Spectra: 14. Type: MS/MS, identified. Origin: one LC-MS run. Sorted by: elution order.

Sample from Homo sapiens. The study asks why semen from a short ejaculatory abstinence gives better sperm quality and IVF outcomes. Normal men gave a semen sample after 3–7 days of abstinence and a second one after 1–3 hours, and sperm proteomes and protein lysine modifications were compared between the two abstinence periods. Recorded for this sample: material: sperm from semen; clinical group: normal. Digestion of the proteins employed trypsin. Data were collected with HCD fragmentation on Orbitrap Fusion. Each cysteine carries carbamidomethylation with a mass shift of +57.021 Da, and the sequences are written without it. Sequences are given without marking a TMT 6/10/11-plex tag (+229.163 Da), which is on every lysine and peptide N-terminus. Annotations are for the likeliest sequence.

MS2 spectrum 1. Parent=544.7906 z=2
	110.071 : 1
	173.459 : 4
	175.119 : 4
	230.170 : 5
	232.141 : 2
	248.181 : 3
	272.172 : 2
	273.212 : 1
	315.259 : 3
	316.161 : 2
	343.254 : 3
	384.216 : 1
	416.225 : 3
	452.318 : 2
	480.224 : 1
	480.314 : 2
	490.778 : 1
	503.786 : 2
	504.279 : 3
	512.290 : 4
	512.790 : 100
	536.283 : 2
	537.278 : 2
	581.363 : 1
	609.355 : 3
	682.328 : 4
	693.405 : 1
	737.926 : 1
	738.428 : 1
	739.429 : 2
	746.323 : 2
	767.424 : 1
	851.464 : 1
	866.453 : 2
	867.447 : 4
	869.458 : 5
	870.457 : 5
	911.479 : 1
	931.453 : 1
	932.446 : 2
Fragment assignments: y1 = 175.119, y4 = 480.224, y6 = 746.323, b1 = 343.254, b2 = 480.314, b3 = 609.355, b5 = 767.424, b5²⁺ = 384.216, y4-CH4SO = 416.225, y6-CH4SO = 682.328, a1 = 315.259, a2 = 452.318, a3 = 581.363, a5 = 739.429, parent-CH4SO²⁺ = 512.790, H immonium = 110.071, intact tag = 230.170
ID: LHEGTM(ox)R (confidence 0.90)
Formula: C42[13C]4H78N13[15N]O14S; Intensity explained: 73%

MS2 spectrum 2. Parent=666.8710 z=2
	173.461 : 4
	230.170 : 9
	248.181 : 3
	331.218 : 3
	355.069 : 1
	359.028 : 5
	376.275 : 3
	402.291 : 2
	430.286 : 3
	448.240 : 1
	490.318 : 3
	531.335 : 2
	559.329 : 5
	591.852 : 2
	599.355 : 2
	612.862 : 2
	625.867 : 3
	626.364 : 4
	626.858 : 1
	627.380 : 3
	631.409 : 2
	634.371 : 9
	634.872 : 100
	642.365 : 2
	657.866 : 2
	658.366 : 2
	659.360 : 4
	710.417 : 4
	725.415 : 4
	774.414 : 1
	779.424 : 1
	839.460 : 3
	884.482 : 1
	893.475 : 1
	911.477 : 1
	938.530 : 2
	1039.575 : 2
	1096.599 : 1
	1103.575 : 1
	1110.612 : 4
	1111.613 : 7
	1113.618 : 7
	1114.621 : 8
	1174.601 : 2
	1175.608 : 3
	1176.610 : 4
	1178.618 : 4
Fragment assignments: y1 = 376.275, y2 = 490.318, y3 = 627.380, y4 = 774.414, b1 = 331.218, b2 = 430.286, b3 = 559.329, y4-CH4SO = 710.417, y5-CH4SO = 839.460, y6-CH4SO = 938.530, b4-CH4SO = 642.365, b5-CH4SO = 779.424, a2 = 402.291, a3 = 531.335, parent-CH4SO²⁺ = 634.872, parent-H2O²⁺ = 657.866, intact tag = 230.170, parent-H2O²⁺ 13C = 658.366
ID: TVEM(ox)HNK (confidence 0.90)
Formula: C51[13C]8H99N13[15N]2O17S; Intensity explained: 62%

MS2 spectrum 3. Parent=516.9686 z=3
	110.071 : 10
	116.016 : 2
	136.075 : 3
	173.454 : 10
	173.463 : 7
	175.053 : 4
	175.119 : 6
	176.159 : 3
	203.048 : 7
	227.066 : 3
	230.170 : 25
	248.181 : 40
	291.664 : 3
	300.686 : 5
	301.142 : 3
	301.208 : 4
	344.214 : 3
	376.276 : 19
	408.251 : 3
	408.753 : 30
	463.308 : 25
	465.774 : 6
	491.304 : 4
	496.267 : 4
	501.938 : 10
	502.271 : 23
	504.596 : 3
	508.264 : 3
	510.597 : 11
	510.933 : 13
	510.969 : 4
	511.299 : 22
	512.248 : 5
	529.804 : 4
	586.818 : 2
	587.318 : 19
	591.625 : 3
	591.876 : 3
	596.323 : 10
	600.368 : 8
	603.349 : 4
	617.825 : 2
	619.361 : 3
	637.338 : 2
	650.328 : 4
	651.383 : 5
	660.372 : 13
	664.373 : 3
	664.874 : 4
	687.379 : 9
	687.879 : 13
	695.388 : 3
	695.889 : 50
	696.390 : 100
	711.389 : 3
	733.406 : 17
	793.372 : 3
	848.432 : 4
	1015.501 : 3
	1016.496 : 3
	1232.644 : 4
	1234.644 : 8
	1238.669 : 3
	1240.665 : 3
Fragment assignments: y1 = 376.276, y2 = 491.304, y3 = 619.361, y4 = 733.406, y5 = 848.432, y6²⁺ = 603.349, b1 = 344.214, b3²⁺ = 408.753, b4²⁺ = 465.774, b5²⁺ = 529.804, b6²⁺ = 587.318, parent-H2O³⁺ = 510.969, parent-NH3³⁺ = 511.299, intact tag = 230.170
ID: NKDNQDK (confidence 0.99)
Formula: C57[13C]12H116N15[15N]3O21; Intensity explained: 26%

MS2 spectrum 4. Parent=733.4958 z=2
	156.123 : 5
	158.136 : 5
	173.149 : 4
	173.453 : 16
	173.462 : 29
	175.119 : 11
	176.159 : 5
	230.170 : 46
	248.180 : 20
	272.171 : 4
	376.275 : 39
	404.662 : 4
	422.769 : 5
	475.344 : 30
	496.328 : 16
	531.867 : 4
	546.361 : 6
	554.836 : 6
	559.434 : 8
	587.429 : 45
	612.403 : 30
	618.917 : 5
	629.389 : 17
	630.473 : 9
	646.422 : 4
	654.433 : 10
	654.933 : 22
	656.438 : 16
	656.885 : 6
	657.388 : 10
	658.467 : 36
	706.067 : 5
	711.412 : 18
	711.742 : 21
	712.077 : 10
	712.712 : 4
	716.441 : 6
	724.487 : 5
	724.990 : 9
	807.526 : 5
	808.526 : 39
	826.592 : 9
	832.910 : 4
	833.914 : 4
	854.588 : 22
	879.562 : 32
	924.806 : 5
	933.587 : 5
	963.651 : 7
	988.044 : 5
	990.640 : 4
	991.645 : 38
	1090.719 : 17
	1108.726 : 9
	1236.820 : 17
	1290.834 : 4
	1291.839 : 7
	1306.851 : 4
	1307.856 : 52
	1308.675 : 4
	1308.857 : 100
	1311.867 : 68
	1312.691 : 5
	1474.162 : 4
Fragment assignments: y1 = 376.275, y2 = 475.344, y3 = 612.403, y5 = 808.526, y6 = 879.562, b1 = 587.429, b2 = 658.467, b4 = 854.588, b5 = 991.645, b5²⁺ = 496.328, b6 = 1090.719, a1 = 559.434, a2 = 630.473, a4 = 826.592, a5 = 963.651, parent-H2O²⁺ = 724.487, parent-NH3²⁺ = 724.990, intact tag = 230.170
ID: KAPVHVK (confidence 0.99)
Formula: C60[13C]12H123N14[15N]3O14; Intensity explained: 43%

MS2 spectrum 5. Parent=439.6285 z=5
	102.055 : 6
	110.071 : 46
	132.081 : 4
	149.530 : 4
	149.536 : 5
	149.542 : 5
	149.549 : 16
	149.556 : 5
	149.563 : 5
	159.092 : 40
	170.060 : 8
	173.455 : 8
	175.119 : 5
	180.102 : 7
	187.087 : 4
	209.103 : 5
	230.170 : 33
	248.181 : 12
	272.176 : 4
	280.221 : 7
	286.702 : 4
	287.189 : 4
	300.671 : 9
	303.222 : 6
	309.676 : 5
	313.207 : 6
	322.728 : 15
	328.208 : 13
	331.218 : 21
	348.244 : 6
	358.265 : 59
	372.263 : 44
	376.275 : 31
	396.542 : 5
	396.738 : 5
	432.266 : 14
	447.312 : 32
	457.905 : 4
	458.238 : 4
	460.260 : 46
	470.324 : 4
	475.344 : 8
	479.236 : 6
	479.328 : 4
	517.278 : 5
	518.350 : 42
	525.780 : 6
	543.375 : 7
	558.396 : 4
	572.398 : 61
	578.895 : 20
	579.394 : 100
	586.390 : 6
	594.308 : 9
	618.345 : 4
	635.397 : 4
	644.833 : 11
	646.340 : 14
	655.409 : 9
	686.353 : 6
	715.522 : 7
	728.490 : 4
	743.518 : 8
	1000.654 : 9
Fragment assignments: y1 = 376.275, y2 = 447.312, y3 = 518.350, y4 = 655.409, y4²⁺ = 328.208, y5²⁺ = 396.738, y7²⁺ = 525.780, y8²⁺ = 594.308, y8³⁺ = 396.542, y9²⁺ = 644.833, y10³⁺ = 479.236, b1 = 331.218, b2 = 460.260, b3 = 646.340, y1-H2O = 358.265, a1 = 303.222, a2 = 432.266, a3 = 618.345, E immonium = 102.055, H immonium = 110.071, W immonium = 159.092, intact tag = 230.170
ID: TEWIM(ox)THEEHHAAK (confidence 0.99)
Formula: C91[13C]8H150N24[15N]2O28S; Intensity explained: 50%

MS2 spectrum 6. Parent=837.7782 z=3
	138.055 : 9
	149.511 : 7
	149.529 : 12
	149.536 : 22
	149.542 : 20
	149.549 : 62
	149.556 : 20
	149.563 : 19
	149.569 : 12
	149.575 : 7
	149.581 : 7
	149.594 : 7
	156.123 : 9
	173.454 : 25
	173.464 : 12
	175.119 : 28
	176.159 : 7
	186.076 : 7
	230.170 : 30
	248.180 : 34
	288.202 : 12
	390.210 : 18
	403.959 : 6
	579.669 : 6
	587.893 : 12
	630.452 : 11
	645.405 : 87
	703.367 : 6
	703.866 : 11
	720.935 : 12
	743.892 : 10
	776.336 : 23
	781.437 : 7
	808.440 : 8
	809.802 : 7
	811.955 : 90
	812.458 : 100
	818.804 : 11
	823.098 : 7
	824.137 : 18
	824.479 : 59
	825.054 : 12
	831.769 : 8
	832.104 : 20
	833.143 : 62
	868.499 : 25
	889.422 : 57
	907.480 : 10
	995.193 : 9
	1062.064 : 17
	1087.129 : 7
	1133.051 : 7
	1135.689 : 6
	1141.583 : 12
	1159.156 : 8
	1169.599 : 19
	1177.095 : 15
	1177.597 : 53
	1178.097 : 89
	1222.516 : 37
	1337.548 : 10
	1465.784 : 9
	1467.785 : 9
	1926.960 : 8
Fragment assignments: y1 = 175.119, y3 = 390.210, y6 = 776.336, y7 = 889.422, y10 = 1222.516, y11 = 1337.548, b4²⁺ = 587.893, b5²⁺ = 645.405, b8²⁺ = 811.955, b9²⁺ = 868.499, parent-H2O³⁺ = 831.769, parent-NH3³⁺ = 832.104, intact tag = 230.170, b8²⁺ 13C = 812.458
ID: KKTEDMSDLPCESQR (confidence 0.90)
Formula: C96[13C]12H182N25[15N]3O35S2; Intensity explained: 39%

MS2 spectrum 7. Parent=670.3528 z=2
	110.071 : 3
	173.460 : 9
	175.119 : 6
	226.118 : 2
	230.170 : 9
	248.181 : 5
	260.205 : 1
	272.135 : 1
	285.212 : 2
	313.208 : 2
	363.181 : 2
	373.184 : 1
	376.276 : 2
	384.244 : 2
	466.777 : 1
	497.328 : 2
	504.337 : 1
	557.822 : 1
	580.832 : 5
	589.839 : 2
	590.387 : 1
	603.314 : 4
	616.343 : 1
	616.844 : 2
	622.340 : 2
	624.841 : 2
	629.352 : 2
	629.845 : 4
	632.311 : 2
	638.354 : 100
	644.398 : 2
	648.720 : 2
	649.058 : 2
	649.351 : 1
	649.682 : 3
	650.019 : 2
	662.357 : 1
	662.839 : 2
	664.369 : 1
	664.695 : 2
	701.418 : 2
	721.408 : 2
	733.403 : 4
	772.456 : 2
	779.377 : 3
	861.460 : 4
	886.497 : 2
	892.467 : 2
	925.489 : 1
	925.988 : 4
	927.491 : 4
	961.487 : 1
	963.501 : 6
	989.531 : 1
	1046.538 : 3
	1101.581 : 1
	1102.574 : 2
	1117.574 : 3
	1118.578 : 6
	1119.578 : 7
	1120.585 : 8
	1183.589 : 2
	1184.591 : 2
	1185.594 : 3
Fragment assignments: y1 = 175.119, y6 = 632.311, y7 = 779.377, y8 = 892.467, y9 = 963.501, y2-NH3 = 272.135, y3-NH3 = 373.184, b2-CH4SO = 384.244, b3-CH4SO = 497.328, b4-CH4SO = 644.398, b5-CH4SO = 701.418, b6-CH4SO = 772.456, b7-CH4SO = 886.497, parent-CH4SO²⁺ = 638.354, intact tag = 230.170
ID: M(ox)ALFGANTNR (confidence 0.90)
Formula: C54[13C]4H95N16[15N]O17S; Intensity explained: 52%

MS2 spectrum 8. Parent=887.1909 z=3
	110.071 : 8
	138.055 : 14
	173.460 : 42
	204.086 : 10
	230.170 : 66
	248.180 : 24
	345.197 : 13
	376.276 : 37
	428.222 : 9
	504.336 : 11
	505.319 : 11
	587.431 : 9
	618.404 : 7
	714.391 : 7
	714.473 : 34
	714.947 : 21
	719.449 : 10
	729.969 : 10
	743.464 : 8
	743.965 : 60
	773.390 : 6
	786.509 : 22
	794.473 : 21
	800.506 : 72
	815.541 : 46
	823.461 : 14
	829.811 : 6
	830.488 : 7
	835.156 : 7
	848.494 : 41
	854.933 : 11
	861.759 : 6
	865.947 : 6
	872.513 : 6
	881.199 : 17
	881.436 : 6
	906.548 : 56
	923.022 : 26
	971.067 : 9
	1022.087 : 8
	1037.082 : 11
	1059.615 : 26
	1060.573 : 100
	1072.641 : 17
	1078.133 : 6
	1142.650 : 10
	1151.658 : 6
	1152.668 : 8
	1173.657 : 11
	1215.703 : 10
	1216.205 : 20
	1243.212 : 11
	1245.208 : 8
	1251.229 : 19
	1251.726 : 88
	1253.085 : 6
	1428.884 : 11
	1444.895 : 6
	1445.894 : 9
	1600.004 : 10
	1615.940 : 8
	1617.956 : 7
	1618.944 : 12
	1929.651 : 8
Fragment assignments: y1 = 376.276, y2 = 505.319, y3 = 618.404, y4 = 719.449, y5 = 848.494, y7 = 1060.573, y8 = 1173.657, y10²⁺ = 794.473, y12²⁺ = 923.022, y14²⁺ = 1037.082, b1 = 587.431, b3 = 815.541, b5 = 1072.641, b7²⁺ = 743.965, b8 = 1600.004, b8²⁺ = 800.506, b10²⁺ = 906.548, b11²⁺ = 971.067, b13²⁺ = 1078.133, b14²⁺ = 1142.650, y5-H2O = 830.488, parent-H2O³⁺ = 881.199, intact tag = 230.170
ID: KIDQEGKIPDETLEK (confidence 0.99)
Formula: C107[13C]16H207N23[15N]4O36; Intensity explained: 54%

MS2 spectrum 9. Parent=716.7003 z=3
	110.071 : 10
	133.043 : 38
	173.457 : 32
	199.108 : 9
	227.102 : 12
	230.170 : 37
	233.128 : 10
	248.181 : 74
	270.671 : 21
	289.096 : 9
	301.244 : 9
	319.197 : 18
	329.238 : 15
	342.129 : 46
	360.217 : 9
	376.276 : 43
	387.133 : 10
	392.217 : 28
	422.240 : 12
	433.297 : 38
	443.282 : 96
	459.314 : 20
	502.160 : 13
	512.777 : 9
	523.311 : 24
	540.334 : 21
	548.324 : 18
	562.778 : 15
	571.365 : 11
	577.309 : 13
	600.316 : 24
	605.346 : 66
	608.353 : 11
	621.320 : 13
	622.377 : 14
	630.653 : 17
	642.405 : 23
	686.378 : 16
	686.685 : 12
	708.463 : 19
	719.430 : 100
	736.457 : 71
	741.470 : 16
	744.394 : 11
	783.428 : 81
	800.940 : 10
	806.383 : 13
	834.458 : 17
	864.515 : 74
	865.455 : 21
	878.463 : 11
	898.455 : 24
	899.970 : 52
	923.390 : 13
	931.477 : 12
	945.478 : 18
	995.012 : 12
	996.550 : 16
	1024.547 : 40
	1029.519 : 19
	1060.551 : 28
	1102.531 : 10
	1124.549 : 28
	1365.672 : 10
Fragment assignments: y1 = 376.276, y2 = 523.311, y3 = 686.378, y4 = 783.428, y4²⁺ = 392.217, y5 = 898.455, y7 = 1124.549, y7²⁺ = 562.778, b1 = 329.238, b2 = 443.282, b3 = 540.334, b5 = 736.457, b6 = 864.515, b7 = 1024.547, b10 = 1365.672, y2-CH4SO = 459.314, y3-CH4SO = 622.377, y4-CH4SO²⁺ = 360.217, y5-CH4SO = 834.458, y7-CH4SO = 1060.551, b5-NH3 = 719.430, a1 = 301.244, a5 = 708.463, a7 = 996.550, int PE-CO = 199.108, int PE = 227.102, int QC = 289.096, int PED = 342.129, int CPE = 387.133, int PPVQ = 422.240, int CPED = 502.160, C(cam) immonium = 133.043, intact tag = 230.170
ID: VNPPVQCPEDPYM(ox)K (confidence 0.99)
Formula: C89[13C]8H152N20[15N]2O28S2; Intensity explained: 61%

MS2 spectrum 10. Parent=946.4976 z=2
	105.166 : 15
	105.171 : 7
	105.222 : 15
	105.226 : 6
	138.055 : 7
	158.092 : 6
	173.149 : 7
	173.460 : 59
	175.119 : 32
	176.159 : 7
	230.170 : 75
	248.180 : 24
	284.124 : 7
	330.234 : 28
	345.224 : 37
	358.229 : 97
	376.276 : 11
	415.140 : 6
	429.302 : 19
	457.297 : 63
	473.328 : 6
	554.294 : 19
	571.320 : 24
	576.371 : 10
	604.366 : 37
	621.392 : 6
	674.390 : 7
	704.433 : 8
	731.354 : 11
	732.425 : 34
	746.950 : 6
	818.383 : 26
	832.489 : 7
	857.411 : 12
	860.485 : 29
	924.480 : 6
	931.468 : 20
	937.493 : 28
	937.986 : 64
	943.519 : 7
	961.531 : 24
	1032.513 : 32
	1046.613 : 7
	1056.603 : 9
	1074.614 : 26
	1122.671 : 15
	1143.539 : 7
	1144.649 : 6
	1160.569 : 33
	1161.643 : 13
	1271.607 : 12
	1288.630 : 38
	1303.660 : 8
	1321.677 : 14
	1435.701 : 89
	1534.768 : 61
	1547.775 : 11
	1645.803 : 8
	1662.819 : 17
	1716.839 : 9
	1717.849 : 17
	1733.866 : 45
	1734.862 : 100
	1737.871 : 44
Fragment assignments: y1 = 175.119, y3 = 345.224, y5 = 571.320, y6 = 731.354, y7 = 818.383, y8 = 931.468, y9 = 1032.513, y10 = 1160.569, y11 = 1288.630, y12 = 1435.701, y13 = 1534.768, b1 = 358.229, b2 = 457.297, b3 = 604.366, b4 = 732.425, b5 = 860.485, b6 = 961.531, b7 = 1074.614, b8 = 1161.643, b9 = 1321.677, b11 = 1547.775, y1-NH3 = 158.092, y5-NH3 = 554.294, y10-NH3 = 1143.539, y11-NH3 = 1271.607, b6-H2O = 943.519, b7-H2O = 1056.603, b9-H2O = 1303.660, a1 = 330.234, a2 = 429.302, a3 = 576.371, a4 = 704.433, a5 = 832.489, a7 = 1046.613, parent-H2O²⁺ = 937.493, parent-NH3²⁺ = 937.986, int PEG = 284.124, intact tag = 230.170
ID: QVFQQTISCPEGLR (confidence 0.99)
Formula: C79[13C]4H135N22[15N]O25S; Intensity explained: 70%

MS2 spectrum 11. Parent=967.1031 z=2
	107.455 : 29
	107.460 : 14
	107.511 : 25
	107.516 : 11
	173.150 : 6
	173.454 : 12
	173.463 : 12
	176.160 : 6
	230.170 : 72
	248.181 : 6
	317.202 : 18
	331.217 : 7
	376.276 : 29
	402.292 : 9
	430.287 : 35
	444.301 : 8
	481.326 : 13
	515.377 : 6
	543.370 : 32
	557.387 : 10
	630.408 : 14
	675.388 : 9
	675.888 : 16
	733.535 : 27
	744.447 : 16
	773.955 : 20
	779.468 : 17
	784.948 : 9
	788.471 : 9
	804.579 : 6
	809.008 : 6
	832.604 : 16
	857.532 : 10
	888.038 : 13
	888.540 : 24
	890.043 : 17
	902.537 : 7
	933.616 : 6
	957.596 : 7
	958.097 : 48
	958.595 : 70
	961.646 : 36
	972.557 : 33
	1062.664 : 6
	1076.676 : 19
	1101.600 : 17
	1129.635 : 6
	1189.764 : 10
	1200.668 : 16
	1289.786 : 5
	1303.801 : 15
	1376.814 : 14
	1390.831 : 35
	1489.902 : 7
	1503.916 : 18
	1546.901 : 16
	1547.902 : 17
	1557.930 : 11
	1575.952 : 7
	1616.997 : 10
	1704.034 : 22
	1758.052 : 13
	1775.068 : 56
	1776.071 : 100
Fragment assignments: y1 = 376.276, y2 = 733.535, y3 = 832.604, y4 = 961.646, y5 = 1076.676, y6 = 1189.764, y7 = 1303.801, y8 = 1390.831, y9 = 1503.916, y10 = 1616.997, y10²⁺ = 809.008, b1 = 317.202, b2 = 430.287, b3 = 543.370, b4 = 630.408, b5 = 744.447, b6 = 857.532, b7 = 972.557, b8 = 1101.600, b9 = 1200.668, b10 = 1557.930, b10²⁺ = 779.468, a2 = 402.292, a3 = 515.377, parent-H2O²⁺ = 958.097, parent-NH3²⁺ = 958.595, intact tag = 230.170
ID: SLLSNLDEVKK (confidence 0.99)
Formula: C78[13C]12H156N17[15N]3O25; Intensity explained: 53%

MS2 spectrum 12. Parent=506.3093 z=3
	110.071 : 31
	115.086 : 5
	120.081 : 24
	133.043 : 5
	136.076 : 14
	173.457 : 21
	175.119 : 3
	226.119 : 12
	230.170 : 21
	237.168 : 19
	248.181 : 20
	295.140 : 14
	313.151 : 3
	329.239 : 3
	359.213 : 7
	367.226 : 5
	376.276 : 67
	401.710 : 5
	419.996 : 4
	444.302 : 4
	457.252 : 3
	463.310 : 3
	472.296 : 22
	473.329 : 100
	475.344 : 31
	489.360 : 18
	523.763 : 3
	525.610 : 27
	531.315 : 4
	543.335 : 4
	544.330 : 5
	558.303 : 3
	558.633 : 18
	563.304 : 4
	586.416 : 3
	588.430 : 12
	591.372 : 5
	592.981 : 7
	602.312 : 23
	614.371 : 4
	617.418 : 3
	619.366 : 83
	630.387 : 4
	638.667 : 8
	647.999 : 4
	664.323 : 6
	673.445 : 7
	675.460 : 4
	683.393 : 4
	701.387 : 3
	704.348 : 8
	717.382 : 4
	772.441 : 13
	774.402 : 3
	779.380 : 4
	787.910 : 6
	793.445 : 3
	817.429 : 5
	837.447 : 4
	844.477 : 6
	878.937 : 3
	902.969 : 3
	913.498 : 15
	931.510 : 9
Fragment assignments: y1 = 376.276, y2 = 473.329, y2²⁺ = 237.168, y3 = 586.416, y4 = 673.445, b1 = 359.213, b2 = 472.296, b3 = 619.366, b5 = 844.477, b6 = 931.510, b6-H2O = 913.498, a2 = 444.302, a3 = 591.372, int PQ = 226.119, int PQS-H2O = 295.140, int PQS = 313.151, F immonium = 120.081, intact tag = 230.170
ID: EIFPQSLPK (confidence 0.99)
Formula: C66[13C]8H119N13[15N]2O18; Intensity explained: 53%

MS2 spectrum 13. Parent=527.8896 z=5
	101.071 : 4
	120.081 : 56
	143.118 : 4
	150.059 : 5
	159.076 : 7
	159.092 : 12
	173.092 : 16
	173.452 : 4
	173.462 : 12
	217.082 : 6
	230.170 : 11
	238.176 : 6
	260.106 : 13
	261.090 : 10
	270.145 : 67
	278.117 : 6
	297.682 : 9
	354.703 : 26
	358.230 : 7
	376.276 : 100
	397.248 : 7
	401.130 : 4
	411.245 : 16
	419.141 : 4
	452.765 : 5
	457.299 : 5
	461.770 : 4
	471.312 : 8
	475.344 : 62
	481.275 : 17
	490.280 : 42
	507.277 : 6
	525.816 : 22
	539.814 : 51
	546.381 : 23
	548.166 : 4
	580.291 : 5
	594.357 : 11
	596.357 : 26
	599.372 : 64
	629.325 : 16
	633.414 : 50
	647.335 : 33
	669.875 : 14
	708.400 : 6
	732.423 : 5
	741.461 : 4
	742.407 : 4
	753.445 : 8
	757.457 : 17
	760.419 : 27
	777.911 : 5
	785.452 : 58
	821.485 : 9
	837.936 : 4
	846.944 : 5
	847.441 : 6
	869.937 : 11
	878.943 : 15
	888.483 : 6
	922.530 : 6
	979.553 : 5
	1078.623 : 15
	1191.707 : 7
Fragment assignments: y1 = 376.276, y2 = 475.344, y2²⁺ = 238.176, y3 = 546.381, y4 = 633.414, b2 = 457.299, b3 = 594.357, b3²⁺ = 297.682, b4 = 708.400, b4²⁺ = 354.703, b5 = 821.485, b5²⁺ = 411.245, b6 = 922.530, b6²⁺ = 461.770, b7 = 979.553, b7²⁺ = 490.280, b8 = 1078.623, b8²⁺ = 539.814, b9 = 1191.707, b9²⁺ = 596.357, b10²⁺ = 669.875, b12²⁺ = 777.911, b14²⁺ = 878.943, y5-NH3²⁺ = 358.230, b6-H2O²⁺ = 452.765, b7-H2O²⁺ = 481.275, b14-H2O²⁺ = 869.937, int TG = 159.076, int TD = 217.082, int TDSD = 419.141, F immonium = 120.081, intact tag = 230.170
ID: NLHNITGVLM(ox)TDSDFVSAVK (confidence 0.99)
Formula: C110[13C]8H193N27[15N]2O36S; Intensity explained: 58%

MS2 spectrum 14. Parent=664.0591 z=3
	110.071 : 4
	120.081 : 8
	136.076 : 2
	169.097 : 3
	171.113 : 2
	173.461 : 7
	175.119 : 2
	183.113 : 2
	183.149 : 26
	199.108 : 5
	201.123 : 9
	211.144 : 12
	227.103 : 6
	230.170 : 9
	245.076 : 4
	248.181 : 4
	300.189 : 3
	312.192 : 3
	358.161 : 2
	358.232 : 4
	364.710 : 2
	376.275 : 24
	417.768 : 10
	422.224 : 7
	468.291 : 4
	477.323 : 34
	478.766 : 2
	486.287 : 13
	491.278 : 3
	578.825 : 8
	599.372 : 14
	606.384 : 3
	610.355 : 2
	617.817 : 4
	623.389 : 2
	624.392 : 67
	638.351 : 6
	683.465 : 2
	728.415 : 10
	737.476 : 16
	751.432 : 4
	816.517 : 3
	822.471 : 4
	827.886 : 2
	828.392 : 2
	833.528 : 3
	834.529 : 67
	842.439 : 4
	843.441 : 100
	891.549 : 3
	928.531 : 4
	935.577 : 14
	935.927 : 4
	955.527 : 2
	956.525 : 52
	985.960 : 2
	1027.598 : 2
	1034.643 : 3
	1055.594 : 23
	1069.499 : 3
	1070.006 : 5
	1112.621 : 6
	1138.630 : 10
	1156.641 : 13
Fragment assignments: y1 = 376.275, y2 = 477.323, y3 = 624.392, y4 = 737.476, y5 = 834.529, y5²⁺ = 417.768, y6 = 935.577, y6²⁺ = 468.291, y7 = 1034.643, b1 = 358.232, b2 = 486.287, b3 = 599.372, b4 = 728.415, b5 = 843.441, b6 = 956.525, b7 = 1055.594, b8 = 1156.641, y3-H2O = 606.384, y5-H2O = 816.517, b8-H2O = 1138.630, a6 = 928.531, a7 = 1027.598, int TP-CO = 171.113, int VT-H2O = 183.113, int PI-CO = 183.149, int TP = 199.108, int VT = 201.123, int PI = 211.144, int ED = 245.076, int TPI = 312.192, int LED = 358.161, F immonium = 120.081, intact tag = 230.170
ID: QQLEDIVTPIFTK (confidence 0.99)
Formula: C86[13C]8H154N18[15N]2O26; Intensity explained: 83%